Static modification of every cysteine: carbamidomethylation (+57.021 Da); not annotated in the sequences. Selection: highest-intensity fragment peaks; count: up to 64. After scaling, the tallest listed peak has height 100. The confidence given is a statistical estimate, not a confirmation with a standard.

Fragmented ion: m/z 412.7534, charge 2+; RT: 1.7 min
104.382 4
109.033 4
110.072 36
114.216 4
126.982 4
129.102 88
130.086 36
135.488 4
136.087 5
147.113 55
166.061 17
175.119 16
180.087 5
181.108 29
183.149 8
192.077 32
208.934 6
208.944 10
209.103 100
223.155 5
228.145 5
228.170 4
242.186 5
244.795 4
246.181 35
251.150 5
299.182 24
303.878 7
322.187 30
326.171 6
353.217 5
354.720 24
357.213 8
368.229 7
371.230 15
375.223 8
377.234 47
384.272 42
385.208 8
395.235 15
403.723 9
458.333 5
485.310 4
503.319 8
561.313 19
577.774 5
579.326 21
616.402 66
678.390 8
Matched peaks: 147.113 -> y1+, 246.181 -> y2+, 375.223 -> y3+, 503.319 -> y4+, 616.402 -> y5+, 377.234 -> y6++, 209.103 -> b2+, 322.187 -> b3+, 579.326 -> b5+, 678.390 -> b6+, 129.102 -> y1-H2O+, 130.086 -> y1-NH3+, 228.170 -> y2-H2O+, 357.213 -> y3-H2O+, 485.310 -> y4-H2O+, 561.313 -> b5-H2O+, 181.108 -> a2+, 223.155 -> internal-HL-CO, 242.186 -> internal-LK, 251.150 -> internal-HL, 371.230 -> internal-LKQ(deam), 110.072 -> immonium H
First choice: AHLKQ(deam)VK, 99%
Chemical formula: C37H65N11O10
Theoretical neutral mass: 823.4916 Da
Precursor error: +0.8 ppm
Backbone bonds with an ion: 6 of 6
Protein's organism: Homo sapiens

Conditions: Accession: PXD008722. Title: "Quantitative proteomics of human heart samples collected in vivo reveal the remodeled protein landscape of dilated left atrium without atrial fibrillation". The biological source of the sample is Homo sapiens. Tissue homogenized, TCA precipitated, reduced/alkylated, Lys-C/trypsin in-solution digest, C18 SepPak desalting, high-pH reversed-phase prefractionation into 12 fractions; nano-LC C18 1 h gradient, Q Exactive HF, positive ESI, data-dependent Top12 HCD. Experimental condition: material: right atrium biopsy; clinical group: mitral valve regurgitation; fraction: 10. Proteolysis: trypsin. The spectra were recorded with HCD fragmentation.